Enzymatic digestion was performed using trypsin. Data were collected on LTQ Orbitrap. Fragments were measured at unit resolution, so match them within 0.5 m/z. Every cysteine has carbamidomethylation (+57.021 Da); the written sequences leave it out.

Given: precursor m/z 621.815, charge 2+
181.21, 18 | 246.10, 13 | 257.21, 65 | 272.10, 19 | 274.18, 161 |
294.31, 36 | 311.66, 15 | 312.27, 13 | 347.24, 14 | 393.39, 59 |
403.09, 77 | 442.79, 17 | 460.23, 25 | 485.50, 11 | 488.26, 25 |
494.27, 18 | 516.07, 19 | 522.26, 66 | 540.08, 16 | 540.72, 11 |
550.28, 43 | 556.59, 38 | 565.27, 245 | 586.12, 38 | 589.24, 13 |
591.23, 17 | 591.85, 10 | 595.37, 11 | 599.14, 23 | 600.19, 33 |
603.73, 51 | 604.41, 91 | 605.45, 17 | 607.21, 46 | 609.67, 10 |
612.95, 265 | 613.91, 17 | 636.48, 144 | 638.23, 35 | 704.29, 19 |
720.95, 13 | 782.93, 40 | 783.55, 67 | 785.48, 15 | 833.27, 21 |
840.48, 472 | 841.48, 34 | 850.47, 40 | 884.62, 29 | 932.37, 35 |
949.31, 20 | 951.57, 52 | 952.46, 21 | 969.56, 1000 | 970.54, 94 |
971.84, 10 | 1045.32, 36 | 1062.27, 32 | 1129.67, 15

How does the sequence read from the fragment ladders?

Taking the precursor at m/z 621.815 with its charge of 2+, we get a neutral mass of 1241.615 Da.

Beginning at water plus a proton (19.018), read the y ions from the C-terminus:
y ion 181.21: +162.19 = a gap that this step does not resolve
y ion 294.31: +113.10 = L/I
y ion 393.39: +99.08 = V
y ion 522.26: +128.87 = E
y ion 636.48: +114.22 = N
y ion 783.55: +147.07 = F
y ion 840.48: +56.93 = G
y ion 969.56: +129.08 = E
MH+ minus the last y ion: 273.06 = a gap that could be C(+57.02) + L/I, or S + W

b series, read from the N-terminus, beginning at a proton (1.007):
b2 274.18: +273.17 = a gap that could be C(+57.02) + L/I, or S + W
b3 403.09: +128.91 = E
b4 460.23: +57.14 = G
b5 607.21: +146.98 = F
b7 850.47: +243.26 = a gap that could be D + K/Q, or E + N, or G + W, or R + S
Last b ion to whole peptide (MH+, less water): 374.14 = a gap that this step does not resolve

Partial sequence: [273.17 Da]EGFNEVL[162.19 Da]. L stands for leucine or isoleucine, which have the same mass.

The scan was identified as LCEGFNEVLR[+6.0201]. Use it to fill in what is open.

LC[+57.0215] accounts for the 273.17 gap (calc. 273.115).
R[+6.0201] accounts for the 162.19 gap (calc. 162.121).
The peptide's calculated mass is 1241.617 Da.

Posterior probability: 0.99
Fragment ions: 181.21 y1 | 274.18 b2 | 294.31 y2 | 393.39 y3 | 403.09 b3 | 460.23 b4 | 522.26 y4 | 565.27 y9²⁺ | 607.21 b5 | 612.95 precursor-H2O²⁺ | 636.48 y5 | 783.55 y6 | 833.27 b7-NH3 | 840.48 y7 | 841.48 y7+i | 850.47 b7 | 932.37 b8-NH3 | 951.57 y8-H2O | 969.56 y8 | 970.54 y8+i